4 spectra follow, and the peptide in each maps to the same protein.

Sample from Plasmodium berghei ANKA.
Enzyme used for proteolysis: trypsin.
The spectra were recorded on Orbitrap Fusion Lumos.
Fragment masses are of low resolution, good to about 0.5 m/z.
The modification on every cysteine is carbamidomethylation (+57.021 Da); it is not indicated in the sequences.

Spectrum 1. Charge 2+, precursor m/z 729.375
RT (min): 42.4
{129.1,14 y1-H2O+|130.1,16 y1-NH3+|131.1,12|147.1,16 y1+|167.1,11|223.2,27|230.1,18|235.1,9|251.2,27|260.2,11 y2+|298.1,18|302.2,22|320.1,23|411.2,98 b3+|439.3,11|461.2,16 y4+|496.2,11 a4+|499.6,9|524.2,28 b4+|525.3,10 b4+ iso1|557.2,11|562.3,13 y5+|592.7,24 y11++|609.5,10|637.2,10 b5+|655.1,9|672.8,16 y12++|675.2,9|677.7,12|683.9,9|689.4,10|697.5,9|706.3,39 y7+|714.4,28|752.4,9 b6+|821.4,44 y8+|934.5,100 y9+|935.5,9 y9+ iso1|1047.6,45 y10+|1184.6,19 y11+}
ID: LCHIIDGSTSNLK
Confidence: very strong

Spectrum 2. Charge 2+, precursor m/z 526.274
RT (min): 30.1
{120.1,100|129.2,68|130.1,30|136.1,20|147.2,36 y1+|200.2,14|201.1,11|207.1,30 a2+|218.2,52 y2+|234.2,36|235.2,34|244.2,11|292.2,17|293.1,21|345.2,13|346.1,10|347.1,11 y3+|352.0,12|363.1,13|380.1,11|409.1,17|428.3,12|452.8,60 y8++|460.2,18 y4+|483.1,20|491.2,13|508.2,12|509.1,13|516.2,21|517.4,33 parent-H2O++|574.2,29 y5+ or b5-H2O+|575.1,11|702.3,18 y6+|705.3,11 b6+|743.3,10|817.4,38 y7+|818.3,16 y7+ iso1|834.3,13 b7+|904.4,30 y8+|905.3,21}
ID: FSDKNLEAK
Confidence: very strong

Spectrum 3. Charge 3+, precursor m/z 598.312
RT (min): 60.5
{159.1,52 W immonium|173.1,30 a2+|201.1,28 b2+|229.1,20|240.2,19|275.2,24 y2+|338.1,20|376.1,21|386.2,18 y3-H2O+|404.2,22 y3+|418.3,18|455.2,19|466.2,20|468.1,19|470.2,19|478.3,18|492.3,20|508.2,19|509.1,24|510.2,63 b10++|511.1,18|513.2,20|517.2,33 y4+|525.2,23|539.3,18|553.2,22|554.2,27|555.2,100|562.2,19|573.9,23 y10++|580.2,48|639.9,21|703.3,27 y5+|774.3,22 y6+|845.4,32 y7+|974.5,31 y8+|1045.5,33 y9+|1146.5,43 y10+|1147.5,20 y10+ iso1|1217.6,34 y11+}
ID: LSNNFATAEAAWIEKK
Confidence: very strong

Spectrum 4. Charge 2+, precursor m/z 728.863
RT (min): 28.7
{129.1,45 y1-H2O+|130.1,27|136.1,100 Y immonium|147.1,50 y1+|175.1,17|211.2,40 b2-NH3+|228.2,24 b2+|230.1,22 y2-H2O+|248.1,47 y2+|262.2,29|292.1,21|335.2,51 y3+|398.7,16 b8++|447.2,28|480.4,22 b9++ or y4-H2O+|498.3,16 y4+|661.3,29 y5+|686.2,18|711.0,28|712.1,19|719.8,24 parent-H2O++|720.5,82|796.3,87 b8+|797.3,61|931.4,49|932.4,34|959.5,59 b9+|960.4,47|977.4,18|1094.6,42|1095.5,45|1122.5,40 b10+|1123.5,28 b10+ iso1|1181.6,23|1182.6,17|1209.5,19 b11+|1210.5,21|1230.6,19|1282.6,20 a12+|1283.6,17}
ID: ARPQASANYYSTK
Confidence: very strong

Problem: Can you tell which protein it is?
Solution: guanylate cyclase (PBANKA_0910300, A0A509ALT1).